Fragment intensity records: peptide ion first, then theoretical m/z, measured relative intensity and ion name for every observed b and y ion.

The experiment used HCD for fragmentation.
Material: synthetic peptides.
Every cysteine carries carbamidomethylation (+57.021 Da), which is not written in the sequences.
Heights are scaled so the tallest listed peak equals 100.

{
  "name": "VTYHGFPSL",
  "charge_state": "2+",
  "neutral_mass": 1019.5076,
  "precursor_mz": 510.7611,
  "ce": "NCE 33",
  "peak_list": [[921.446, 6, "y8"], [889.420, 9, "b8"], [820.399, 4, "y7"], [802.388, 4, "b7"], [705.336, 100, "b6"], [657.336, 4, "y6"], [558.267, 36, "b5"], [520.277, 1, "y5"], [501.246, 15, "b4"], [463.255, 2, "y4"], [445.214, 2, "b8 2+"], [401.698, 6, "b7 2+"], [353.171, 2, "b6 2+"], [316.187, 43, "y3"], [219.134, 17, "y2"], [201.123, 11, "b2"], [132.102, 45, "y1"], [110.071, 14, "immonium H"]]
}

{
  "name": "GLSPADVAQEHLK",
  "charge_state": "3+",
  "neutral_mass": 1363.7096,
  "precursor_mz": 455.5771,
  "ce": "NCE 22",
  "peak_list": [[1010.527, 2, "y9"], [939.489, 3, "y8"], [824.462, 2, "y7"], [725.394, 6, "y6"], [654.357, 4, "y5"], [654.351, 4, "y12 2+"], [640.330, 1, "b7"], [597.809, 100, "y11 2+"], [554.293, 57, "y10 2+"], [541.262, 1, "b6"], [526.298, 2, "y4"], [505.767, 7, "y9 2+"], [426.235, 1, "b5"], [412.735, 2, "y7 2+"], [397.256, 1, "y3"], [363.201, 2, "y6 2+"], [355.198, 1, "b4"], [327.682, 1, "y5 2+"], [260.197, 2, "y2"], [258.145, 8, "b3"], [199.132, 1, "y3 2+"], [171.113, 21, "b2"], [147.113, 2, "y1"]]
}

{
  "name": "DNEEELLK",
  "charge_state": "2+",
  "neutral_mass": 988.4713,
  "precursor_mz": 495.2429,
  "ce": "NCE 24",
  "peak_list": [[874.452, 2, "y7"], [843.373, 2, "b7"], [760.409, 100, "y6"], [730.289, 6, "b6"], [631.366, 61, "y5"], [617.205, 4, "b5"], [502.324, 48, "y4"], [488.162, 3, "b4"], [437.729, 8, "y7 2+"], [380.708, 2, "y6 2+"], [373.281, 23, "y3"], [359.120, 11, "b3"], [260.197, 41, "y2"], [230.077, 51, "b2"], [147.113, 65, "y1"]]
}

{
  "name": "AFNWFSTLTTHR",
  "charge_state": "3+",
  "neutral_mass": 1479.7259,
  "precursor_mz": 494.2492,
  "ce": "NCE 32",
  "peak_list": [[1148.585, 2, "y9"], [962.505, 86, "y8"], [815.437, 100, "y7"], [728.405, 37, "y6"], [705.352, 4, "y11 2+"], [631.817, 16, "y10 2+"], [627.357, 32, "y5"], [574.796, 13, "y9 2+"], [514.273, 76, "y4"], [481.756, 15, "y8 2+"], [413.226, 27, "y3"], [408.222, 12, "y7 2+"], [364.706, 5, "y6 2+"], [333.156, 10, "b3"], [314.182, 6, "y5 2+"], [312.178, 13, "y2"], [257.640, 4, "y4 2+"], [219.113, 28, "b2"], [207.116, 6, "y3 2+"], [175.119, 21, "y1"]]
}

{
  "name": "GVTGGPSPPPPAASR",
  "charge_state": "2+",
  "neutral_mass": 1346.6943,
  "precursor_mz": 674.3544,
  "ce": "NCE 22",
  "peak_list": [[1191.612, 1, "y13"], [1173.590, 1, "b14"], [1090.564, 6, "y12"], [1086.558, 3, "b13"], [1033.542, 8, "y11"], [1015.521, 2, "b12"], [976.521, 38, "y10"], [879.468, 7, "y9"], [847.431, 2, "b10"], [792.436, 100, "y8"], [750.378, 3, "b9"], [695.383, 21, "y7"], [653.325, 9, "b8"], [598.331, 8, "y6"], [596.309, 57, "y13 2+"], [556.273, 44, "b7"], [545.786, 20, "y12 2+"], [517.275, 19, "y11 2+"], [501.278, 4, "y5"], [488.764, 53, "y10 2+"], [469.241, 3, "b6"], [440.238, 2, "y9 2+"], [404.225, 1, "y4"], [396.722, 37, "y8 2+"], [372.188, 17, "b5"], [333.188, 2, "y3"], [315.166, 2, "b4"], [262.151, 3, "y2"], [258.145, 3, "b3"], [175.119, 1, "y1"], [157.097, 2, "b2"]]
}

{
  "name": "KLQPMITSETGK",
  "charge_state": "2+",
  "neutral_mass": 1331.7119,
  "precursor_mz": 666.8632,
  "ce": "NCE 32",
  "peak_list": [[1204.624, 12, "y11"], [1186.614, 2, "b11"], [1129.592, 3, "b10"], [1091.540, 9, "y10"], [1028.544, 5, "b9"], [963.482, 100, "y9"], [899.502, 1, "b8"], [866.429, 7, "y8"], [812.470, 2, "b7"], [735.388, 10, "y7"], [711.422, 5, "b6"], [622.304, 27, "y6"], [598.338, 2, "b5"], [565.300, 1, "b10 2+"], [546.274, 1, "y10 2+"], [521.257, 12, "y5"], [482.244, 4, "y9 2+"], [467.298, 1, "b4"], [434.225, 5, "y4"], [433.718, 1, "y8 2+"], [406.739, 1, "b7 2+"], [370.245, 33, "b3"], [305.182, 20, "y3"], [242.186, 9, "b2"], [204.134, 14, "y2"], [147.113, 8, "y1"]]
}

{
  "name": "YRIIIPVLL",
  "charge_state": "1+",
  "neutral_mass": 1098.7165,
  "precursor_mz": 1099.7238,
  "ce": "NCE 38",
  "peak_list": [[659.424, 77, "b5"], [546.340, 100, "b4"], [441.307, 36, "y4"], [433.256, 41, "b3"], [320.172, 88, "b2"], [245.186, 23, "y2"]]
}

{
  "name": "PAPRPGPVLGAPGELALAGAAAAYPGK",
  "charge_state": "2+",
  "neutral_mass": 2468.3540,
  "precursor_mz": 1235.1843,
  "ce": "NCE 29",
  "peak_list": [[1935.081, 3, "b22"], [1864.044, 4, "b21"], [1793.007, 4, "b20"], [1664.948, 4, "b18"], [1593.911, 7, "b17"], [1480.827, 5, "b16"], [1456.779, 5, "y16"], [1409.790, 5, "b15"], [1296.706, 6, "b14"], [1173.663, 3, "y13"], [1151.139, 11, "y25 2+"], [1085.094, 49, "b24 2+"], [1013.589, 22, "b11"], [1003.563, 50, "b23 2+"], [989.541, 9, "y11"], [968.044, 40, "b22 2+"], [947.525, 3, "y21 2+"], [932.526, 33, "b21 2+"], [897.007, 21, "b20 2+"], [885.531, 5, "b9"], [876.457, 12, "y10"], [861.489, 13, "b19 2+"], [832.978, 16, "b18 2+"], [805.420, 10, "y9"], [797.459, 10, "b17 2+"], [772.446, 3, "b8"], [748.399, 2, "y8"], [740.917, 12, "b16 2+"], [705.399, 2, "b15 2+"], [677.362, 11, "y7"], [648.857, 4, "b14 2+"], [606.325, 16, "y6"], [535.287, 16, "y5"], [464.250, 45, "y4"], [422.251, 9, "b4"], [301.187, 100, "y3"], [204.134, 8, "y2"], [147.113, 4, "y1"]]
}

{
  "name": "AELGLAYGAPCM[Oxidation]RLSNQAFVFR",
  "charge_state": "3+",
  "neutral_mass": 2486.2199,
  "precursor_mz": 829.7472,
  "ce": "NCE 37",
  "peak_list": [[1519.740, 5, "b14"], [1081.579, 19, "y9"], [1059.025, 5, "y18 2+"], [1002.483, 21, "y17 2+"], [968.495, 25, "y8"], [966.964, 18, "y16 2+"], [885.432, 27, "y15 2+"], [881.463, 13, "y7"], [821.403, 18, "y13 2+"], [775.398, 6, "b8"], [772.877, 5, "y12 2+"], [767.420, 7, "y6"], [639.361, 12, "y5"], [619.344, 13, "y10 2+"], [568.324, 10, "y4"], [555.314, 5, "b6"], [484.277, 7, "b5"], [421.256, 11, "y3"], [371.193, 43, "b4"], [322.187, 14, "y2"], [314.171, 13, "b3"], [201.087, 100, "b2"], [175.119, 57, "y1"]]
}